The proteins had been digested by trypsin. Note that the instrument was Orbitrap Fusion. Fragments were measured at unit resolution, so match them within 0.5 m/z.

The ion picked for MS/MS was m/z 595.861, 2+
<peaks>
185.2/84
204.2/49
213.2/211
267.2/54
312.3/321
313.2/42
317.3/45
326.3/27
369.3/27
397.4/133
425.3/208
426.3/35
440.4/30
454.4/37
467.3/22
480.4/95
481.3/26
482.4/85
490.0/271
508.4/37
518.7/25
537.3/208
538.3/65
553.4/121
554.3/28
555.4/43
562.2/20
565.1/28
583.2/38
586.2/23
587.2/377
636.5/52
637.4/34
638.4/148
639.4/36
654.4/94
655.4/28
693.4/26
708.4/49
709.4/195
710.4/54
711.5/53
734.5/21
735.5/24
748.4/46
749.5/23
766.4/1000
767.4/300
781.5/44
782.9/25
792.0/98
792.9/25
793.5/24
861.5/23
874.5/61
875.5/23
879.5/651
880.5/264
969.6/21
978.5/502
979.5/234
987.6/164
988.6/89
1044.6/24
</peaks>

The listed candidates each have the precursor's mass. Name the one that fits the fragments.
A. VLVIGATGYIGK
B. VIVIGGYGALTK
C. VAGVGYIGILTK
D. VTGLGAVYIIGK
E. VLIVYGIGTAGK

(A)

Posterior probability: 0.99
Marked peaks: 204.2 -> y2 +GK, 317.3 -> y3 +I, 480.4 -> y4 +Y, 537.3 -> y5 +G, 638.4 -> y6 +T, 709.4 -> y7 +A, 766.4 -> y8 +G, 879.5 -> y9 +I, 440.4 -> y9++, 978.5 -> y10 +V, 490.0 -> y10++, 213.2 -> b2 +VL, 312.3 -> b3 +V, 425.3 -> b4 +I, 482.4 -> b5 +G, 553.4 -> b6 +A, 654.4 -> b7 +T, 711.5 -> b8 +G, 874.5 -> b9 +Y, 987.6 -> b10 +I, 1044.6 -> b11 +G, 748.4 -> y8-H2O, 861.5 -> y9-H2O, 636.5 -> b7-H2O, 693.4 -> b8-H2O, 969.6 -> b10-H2O, 185.2 -> a2, 397.4 -> a4, 454.4 -> a5, 587.2 -> precursor-H2O++, 426.3 -> b4 isotope, 481.3 -> y4 isotope, 538.3 -> y5 isotope, 554.3 -> b6 isotope, 639.4 -> y6 isotope, 655.4 -> b7 isotope, 710.4 -> y7 isotope, 767.4 -> y8 isotope, 875.5 -> b9 isotope, 880.5 -> y9 isotope, 979.5 -> y10 isotope, 988.6 -> b10 isotope